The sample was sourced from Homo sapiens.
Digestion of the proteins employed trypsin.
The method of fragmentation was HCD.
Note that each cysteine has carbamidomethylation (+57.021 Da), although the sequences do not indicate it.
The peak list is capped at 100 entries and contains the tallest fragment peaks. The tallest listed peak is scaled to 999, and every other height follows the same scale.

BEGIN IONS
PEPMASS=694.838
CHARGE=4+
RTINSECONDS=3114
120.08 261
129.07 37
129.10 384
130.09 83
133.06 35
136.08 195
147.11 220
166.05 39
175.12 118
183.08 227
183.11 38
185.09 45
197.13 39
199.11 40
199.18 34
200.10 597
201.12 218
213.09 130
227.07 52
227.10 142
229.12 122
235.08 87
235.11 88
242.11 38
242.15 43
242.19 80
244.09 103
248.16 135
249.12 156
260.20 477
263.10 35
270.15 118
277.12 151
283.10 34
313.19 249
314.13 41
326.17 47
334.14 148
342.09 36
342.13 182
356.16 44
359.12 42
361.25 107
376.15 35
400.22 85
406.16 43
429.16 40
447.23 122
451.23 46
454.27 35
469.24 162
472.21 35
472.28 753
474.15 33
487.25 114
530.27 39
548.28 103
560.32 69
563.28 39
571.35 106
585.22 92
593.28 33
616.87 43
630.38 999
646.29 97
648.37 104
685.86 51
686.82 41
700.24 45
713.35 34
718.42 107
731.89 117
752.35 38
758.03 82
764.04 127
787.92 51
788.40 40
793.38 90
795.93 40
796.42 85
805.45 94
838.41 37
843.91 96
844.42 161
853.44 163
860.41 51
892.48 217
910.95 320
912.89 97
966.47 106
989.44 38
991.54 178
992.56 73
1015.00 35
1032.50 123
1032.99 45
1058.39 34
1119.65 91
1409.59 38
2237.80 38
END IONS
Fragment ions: 120.08 (imm F), 129.10 (y1-H2O), 130.09 (y1-NH3), 147.11 (y1), 183.08 (b2-NH3), 183.11 (internal LS-H2O), 185.09 (internal SP), 197.13 (internal VP), 199.11 (internal PE-CO), 200.10 (b2), 201.12 (internal LS), 213.09 (internal PD), 227.10 (internal PE), 229.12 (internal DI), 235.11 (internal SF), 242.15 (internal QL), 242.19 (y2-H2O), 244.09 (internal DQ), 260.20 (y2), 313.19 (b3), 314.13 (internal SPE), 326.17 (internal PDL), 342.13 (internal PED), 359.12 (internal DQD), 400.22 (b4), 429.16 (internal SPED), 454.27 (y4-H2O), 469.24 (b5-H2O), 472.28 (y4), 474.15 (internal DQDD), 487.25 (b5), 560.32 (y10²⁺), 571.35 (y5), 585.22 (internal PEDQD), 616.87 (y11²⁺), 700.24 (internal PEDQDD), 713.35 (b7), 718.42 (y6), 731.89 (y13²⁺), 764.04 (y20³⁺), 795.93 (y14²⁺), 805.45 (y7), 844.42 (y15-H2O²⁺), 853.44 (y15²⁺), 892.48 (y8), 910.95 (y16²⁺), 966.47 (y17-NH3²⁺), 991.54 (y9), 1032.50 (y18²⁺), 1119.65 (y10)
Call: AQLSSPEDQDDQDDIKVSSFVPDLK
P(correct): 0.99
Modified residues: none
Theoretical neutral mass: 2775.3087 Da
Explained intensity: 63%
From protein: Telomerase-binding protein EST1A (SMG6, Q86US8)
Protein positions: 996-1020
Species: Homo sapiens
Observed mass: 2775.323 Da